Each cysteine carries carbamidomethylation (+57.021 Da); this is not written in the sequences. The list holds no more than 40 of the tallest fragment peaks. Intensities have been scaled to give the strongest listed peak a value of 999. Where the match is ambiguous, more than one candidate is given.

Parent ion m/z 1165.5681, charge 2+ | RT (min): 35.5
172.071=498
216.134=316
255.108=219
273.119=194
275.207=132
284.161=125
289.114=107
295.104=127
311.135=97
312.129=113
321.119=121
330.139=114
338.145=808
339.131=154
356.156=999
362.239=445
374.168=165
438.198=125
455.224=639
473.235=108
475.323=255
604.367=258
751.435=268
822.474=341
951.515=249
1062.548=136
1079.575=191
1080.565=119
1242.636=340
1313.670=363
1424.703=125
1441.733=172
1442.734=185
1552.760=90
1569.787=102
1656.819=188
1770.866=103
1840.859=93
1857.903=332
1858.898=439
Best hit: (carb)-QTTVSNSQQAYQEAFEISKK
Confidence: very high
Alternative assignments: none close
Modifications: carbamylation on the N-terminus; Elemental formula: C99H156N28O37; Calculated mass: 2329.1186 Da; Mass error: +1.3 ppm; Bond coverage: 18 of 19; Organism: Homo sapiens; Measured neutral mass: 2329.122 Da; Order not fixed by the main ion series: none
Interpreted peaks:
b1	172.071
int. SK	216.134
b2-H2O	255.108
b2	273.119
y2	275.207
int. SNS	289.114
int. NSQ-H2O	312.129
int. NSQ	330.139
b3-H2O	356.156
y3	362.239
b3	374.168
b4-H2O	455.224
b4	473.235
y4	475.323
y5	604.367
y6	751.435
y7	822.474
y8	951.515
y9-NH3	1062.548
y9	1079.575
y10	1242.636
y11	1313.670
y12-NH3	1424.703
y12	1441.733
y12 iso1	1442.734
y13-NH3	1552.760
y13	1569.787
y14	1656.819
y15	1770.866
y16-NH3	1840.859
y16	1857.903
y16 iso1	1858.898

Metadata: Organism(s): Homo sapiens. The sample: material: lung tissue; clinical group: adjacent non-tumor lung; method: label-free LC-MS/MS, Q Exactive, basic reversed-phase fractionation; fraction: bRPLC fraction 01. Enzyme used for proteolysis: trypsin. Fragmentation = HCD.